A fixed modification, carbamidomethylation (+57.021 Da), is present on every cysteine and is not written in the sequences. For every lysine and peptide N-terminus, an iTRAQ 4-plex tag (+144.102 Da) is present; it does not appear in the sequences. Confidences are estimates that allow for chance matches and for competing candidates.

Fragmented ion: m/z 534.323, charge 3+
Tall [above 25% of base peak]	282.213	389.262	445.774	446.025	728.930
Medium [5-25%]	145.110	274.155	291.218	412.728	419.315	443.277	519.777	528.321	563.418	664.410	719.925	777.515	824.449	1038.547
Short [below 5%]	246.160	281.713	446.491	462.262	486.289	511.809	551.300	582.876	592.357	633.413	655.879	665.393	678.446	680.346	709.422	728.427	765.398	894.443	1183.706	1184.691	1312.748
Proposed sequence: EYKDVDKK
Conf.: 90%
Modified residues: only the fixed ones | Elemental formula: C61[13C]12H121N15[15N]4O20 | Bond coverage: 7 of 7 | Protein match: Adenylyl cyclase-associated protein 1 (CAP1, Q01518) | Measured neutral mass: 1599.947 Da | Stretches of unproven order: none
Peaks accounted for:
145.110,cleaved tag
246.160,a1
274.155,b1
282.213,y2 2+
291.218,y1
389.262,y4 2+
412.728,b4 2+
443.277,y7 3+
462.262,b5 2+
519.777,b6 2+
528.321,p-H2O 3+
551.300,int(YKD)
563.418,y2
582.876,y6 2+
655.879,b7 2+
664.410,y7 2+
678.446,y3
709.422,b3
777.515,y4
824.449,b4
1038.547,b6

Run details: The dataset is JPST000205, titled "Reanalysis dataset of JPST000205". Species of origin: Homo sapiens. The sample: strain: HCT116; material: cells; health: colorectal cancer; itraq mix: metastatic clone (116, 117) vs non-metastatic parent clone (114, 115). Proteins were cut into peptides with trypsin. The data come from LTQ Orbitrap Velos.